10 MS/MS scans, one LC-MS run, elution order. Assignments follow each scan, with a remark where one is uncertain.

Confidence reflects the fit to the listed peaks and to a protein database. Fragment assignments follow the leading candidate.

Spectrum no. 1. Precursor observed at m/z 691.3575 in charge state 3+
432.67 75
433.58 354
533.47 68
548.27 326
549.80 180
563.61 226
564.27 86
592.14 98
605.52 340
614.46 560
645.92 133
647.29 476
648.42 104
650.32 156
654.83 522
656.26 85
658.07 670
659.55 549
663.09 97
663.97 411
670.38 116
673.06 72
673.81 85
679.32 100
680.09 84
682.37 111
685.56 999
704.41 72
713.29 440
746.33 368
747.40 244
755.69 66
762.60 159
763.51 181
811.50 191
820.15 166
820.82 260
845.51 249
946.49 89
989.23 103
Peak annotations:
533.47 y8-H2O++
548.27 y3
563.61 b9++
614.46 b10++
647.29 y4
648.42 y4 M+1
685.56 prec-H2O+++
704.41 b12-H2O++
713.29 b12++
746.33 y5
811.50 b14-H2O++
820.82 b14++
845.51 y6
946.49 y7
989.23 b8
Top hit: [TMT6plex]-C[Carbamidomethyl]QGGN[Deamidated]NAGHTVVVDGK[TMT6plex] [leaning]; alternatively [TMT6plex]-C[Carbamidomethyl]Q[Deamidated]GGNNAGHTVVVDGK[TMT6plex] [doubtful]
The peaks do not settle the modification site.

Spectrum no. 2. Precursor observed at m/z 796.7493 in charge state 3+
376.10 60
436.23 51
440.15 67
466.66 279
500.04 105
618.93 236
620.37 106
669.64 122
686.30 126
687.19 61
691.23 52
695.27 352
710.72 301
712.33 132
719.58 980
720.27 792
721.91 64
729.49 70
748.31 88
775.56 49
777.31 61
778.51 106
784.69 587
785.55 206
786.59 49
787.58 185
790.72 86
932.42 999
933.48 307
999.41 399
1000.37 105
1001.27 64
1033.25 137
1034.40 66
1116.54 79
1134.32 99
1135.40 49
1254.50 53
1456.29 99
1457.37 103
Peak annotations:
376.10 y1
436.23 b6++
466.66 y7++
618.93 b10-H2O++
620.37 y3
669.64 b11-H2O++ or b11-NH3++
686.30 y12-H2O++
691.23 y4
695.27 y12++
719.58 b12-H2O++
748.31 y5
777.31 b13++
790.72 prec-H2O+++
932.42 y7
933.48 y7 M+1
999.41 b7
1000.37 b7 M+1
1033.25 y8
1034.40 y8 M+1
1116.54 y9-H2O
1134.32 y9
1135.40 y9 M+1
1254.50 b10
Top hit: [TMT6plex]-TPVQSQ[Deamidated]QPSATTPSGADEK[TMT6plex] [doubtful]; alternatively [TMT6plex]-TPVQ[Deamidated]SQQPSATTPSGADEK[TMT6plex] [doubtful]; alternatively [TMT6plex]-TPVQSQQ[Deamidated]PSATTPSGADEK[TMT6plex] [doubtful]
The peaks do not settle the modification site.

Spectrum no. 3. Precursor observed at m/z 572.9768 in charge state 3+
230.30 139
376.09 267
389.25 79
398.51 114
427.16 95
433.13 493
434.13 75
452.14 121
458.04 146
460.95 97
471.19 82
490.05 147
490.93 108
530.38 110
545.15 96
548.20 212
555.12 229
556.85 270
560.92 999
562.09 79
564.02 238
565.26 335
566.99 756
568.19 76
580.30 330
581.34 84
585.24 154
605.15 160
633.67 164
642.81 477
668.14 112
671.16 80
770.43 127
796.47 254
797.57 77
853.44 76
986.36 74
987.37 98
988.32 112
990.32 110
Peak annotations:
376.09 y1
389.25 y6++
427.16 b6++
433.13 y2
434.13 y2 M+1
452.14 y8-H2O++
458.04 b2
460.95 y8++
471.19 b7++
548.20 y3
555.12 b3
556.85 b9++
566.99 prec-H2O+++
585.24 b10++
605.15 y4
633.67 b11-H2O++
642.81 b11++
668.14 b4
671.16 b12++
853.44 b6
Top hit: [TMT6plex]-VEPLQGSGDGN[Deamidated]GK[TMT6plex] [confident]

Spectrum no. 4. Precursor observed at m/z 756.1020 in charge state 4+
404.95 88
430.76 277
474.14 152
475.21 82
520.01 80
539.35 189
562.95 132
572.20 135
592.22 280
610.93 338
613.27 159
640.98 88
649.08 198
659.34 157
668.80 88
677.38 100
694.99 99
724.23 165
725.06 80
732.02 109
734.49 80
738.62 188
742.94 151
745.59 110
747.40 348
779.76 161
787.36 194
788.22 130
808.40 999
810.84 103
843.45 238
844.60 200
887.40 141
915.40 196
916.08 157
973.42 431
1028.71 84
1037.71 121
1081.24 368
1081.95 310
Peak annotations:
430.76 y5++
572.20 b4
592.22 y3
610.93 y15+++
613.27 y8++
649.08 y16+++
659.34 b5
677.38 y9++
745.59 y18+++
787.36 b6
843.45 y13++
887.40 y14++
915.40 y15++
973.42 y16++
1037.71 y17++
1081.24 b19++
Top hit: [TMT6plex]-PSGTSQC[Carbamidomethyl]EDGSAGGFQHLDMHSEK[TMT6plex] as its M+1 isotope [leaning]; alternatively [TMT6plex]-PSGTSQC[Carbamidomethyl]EDGSAGGFQ[Deamidated]HLDMHSEK[TMT6plex] [doubtful]

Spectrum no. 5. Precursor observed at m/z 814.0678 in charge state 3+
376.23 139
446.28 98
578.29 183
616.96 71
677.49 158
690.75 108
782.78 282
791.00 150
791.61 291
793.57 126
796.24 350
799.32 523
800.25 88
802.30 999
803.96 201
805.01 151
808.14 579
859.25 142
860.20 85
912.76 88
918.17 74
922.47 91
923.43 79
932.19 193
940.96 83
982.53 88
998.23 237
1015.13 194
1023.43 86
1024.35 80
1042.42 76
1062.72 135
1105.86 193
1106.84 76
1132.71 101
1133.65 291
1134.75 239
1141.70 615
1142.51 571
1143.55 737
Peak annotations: no assignments
Top hit: not identified

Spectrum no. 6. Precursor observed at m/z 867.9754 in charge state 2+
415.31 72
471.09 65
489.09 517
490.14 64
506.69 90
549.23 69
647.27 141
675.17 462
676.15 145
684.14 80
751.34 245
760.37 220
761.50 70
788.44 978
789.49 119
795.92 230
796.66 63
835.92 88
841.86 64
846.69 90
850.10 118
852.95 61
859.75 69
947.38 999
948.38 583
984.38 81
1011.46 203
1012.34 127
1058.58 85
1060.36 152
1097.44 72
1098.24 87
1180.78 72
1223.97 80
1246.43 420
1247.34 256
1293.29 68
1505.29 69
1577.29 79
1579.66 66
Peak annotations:
471.09 b3-H2O
489.09 b3
490.14 b3 M+1
647.27 a4
675.17 b4
676.15 b4 M+1
751.34 y6
760.37 a5
788.44 b5
789.49 b5 M+1
850.10 y7
947.38 y8
948.38 y8 M+1
984.38 b7
1060.36 y9
1246.43 y10
1247.34 y10 M+1
Top hit: [TMT6plex]-GSDWIPVGSSGSK[TMT6plex] [leaning]

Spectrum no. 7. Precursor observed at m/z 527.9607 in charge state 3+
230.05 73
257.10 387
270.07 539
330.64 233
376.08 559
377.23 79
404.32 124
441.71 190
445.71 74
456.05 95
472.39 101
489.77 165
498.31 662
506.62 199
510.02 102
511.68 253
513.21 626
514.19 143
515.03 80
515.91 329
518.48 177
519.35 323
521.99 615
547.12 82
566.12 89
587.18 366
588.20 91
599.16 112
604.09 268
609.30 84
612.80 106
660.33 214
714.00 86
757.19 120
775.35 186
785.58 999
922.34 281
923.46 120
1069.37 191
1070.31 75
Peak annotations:
257.10 y2++
270.07 y4+++
330.64 y3++
376.08 y1
377.23 y1 M+1
404.32 y4++
445.71 y5-H2O++
498.31 y6++
513.21 y2
514.19 y2 M+1
521.99 prec-H2O+++
547.12 y7-NH3++ or y7-H2O++
587.18 b3
588.20 b3 M+1
604.09 b8++
660.33 y3
775.35 b5
922.34 b6
923.46 b6 M+1
1069.37 b7
1070.31 b7 M+1
Top hit: [TMT6plex]-LEN[Deamidated]STFFHK[TMT6plex] [confident]

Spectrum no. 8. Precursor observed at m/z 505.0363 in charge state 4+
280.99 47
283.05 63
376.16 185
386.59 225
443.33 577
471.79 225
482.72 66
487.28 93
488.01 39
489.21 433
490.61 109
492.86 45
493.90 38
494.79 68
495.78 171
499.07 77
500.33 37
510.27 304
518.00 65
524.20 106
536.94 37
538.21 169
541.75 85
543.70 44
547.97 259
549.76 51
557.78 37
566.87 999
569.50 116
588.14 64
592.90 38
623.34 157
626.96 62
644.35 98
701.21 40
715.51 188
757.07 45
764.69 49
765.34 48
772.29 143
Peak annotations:
376.16 y1
386.59 b6++
443.33 b7++
471.79 b8++
489.21 y2
538.21 y7++
566.87 y8++
588.14 b4
623.34 y9++
701.21 b5
715.51 y11++ or b12++
772.29 b6
Top hit: [TMT6plex]-ASAELALGENN[Deamidated]EVLK[TMT6plex] [tentative]; alternatively [TMT6plex]-ASAELALGEN[Deamidated]NEVLK[TMT6plex] [doubtful]
The peaks do not settle the modification site.

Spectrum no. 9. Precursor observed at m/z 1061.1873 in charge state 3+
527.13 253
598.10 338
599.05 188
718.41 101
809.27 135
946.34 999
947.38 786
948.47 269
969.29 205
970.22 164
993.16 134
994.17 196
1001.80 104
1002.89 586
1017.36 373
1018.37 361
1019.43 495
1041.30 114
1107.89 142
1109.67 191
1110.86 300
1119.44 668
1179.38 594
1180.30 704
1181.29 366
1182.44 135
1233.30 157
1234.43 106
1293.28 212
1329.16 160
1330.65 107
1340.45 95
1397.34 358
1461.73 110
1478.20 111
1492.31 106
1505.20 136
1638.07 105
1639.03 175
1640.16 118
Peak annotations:
527.13 b3
598.10 b4
718.41 y6
809.27 b6
946.34 y8
969.29 b7
1001.80 y18++
1017.36 y9
1109.67 b19-H2O++
1179.38 b9
1233.30 y11
1234.43 y11 M+1
1340.45 b23++
Top hit: [TMT6plex]-PAEAPNC[Carbamidomethyl]PLPSQTLENSEAPMSQLQSR [fairly confident]

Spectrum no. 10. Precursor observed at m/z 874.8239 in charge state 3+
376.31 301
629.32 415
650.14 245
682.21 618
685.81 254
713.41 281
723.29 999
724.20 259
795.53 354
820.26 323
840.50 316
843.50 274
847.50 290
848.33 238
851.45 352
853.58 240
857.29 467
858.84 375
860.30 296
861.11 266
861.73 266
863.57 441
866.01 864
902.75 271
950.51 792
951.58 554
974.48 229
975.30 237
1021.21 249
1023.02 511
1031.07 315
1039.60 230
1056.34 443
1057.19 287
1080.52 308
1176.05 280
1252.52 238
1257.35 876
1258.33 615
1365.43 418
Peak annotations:
629.32 y11++
682.21 b5
685.81 y12++
723.29 y6
724.20 y6 M+1
795.53 b6
851.45 y7
861.73 y16-H2O++
950.51 b17++
1056.34 b9
1057.19 b9 M+1
1176.05 b21++
1252.52 b11
1257.35 y11
1258.33 y11 M+1
1365.43 b12
Top hit: [TMT6plex]-GPVAQLSSSPVLPN[Deamidated]GHQPLLQPR [leaning]

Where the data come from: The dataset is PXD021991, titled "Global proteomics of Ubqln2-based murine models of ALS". The study's record names Homo sapiens and Mus musculus. Urea lysis, reduction/alkylation, methanol-chloroform precipitation, LysC/trypsin digestion, TMT10-plex labelling, basic-pH reversed-phase fractionation (12 fractions), nanoLC C18 with SPS-MS3 on an Orbitrap Fusion. The protease used was trypsin. Precursors were fragmented using CID. Fragment m/z values are accurate only to about 0.5.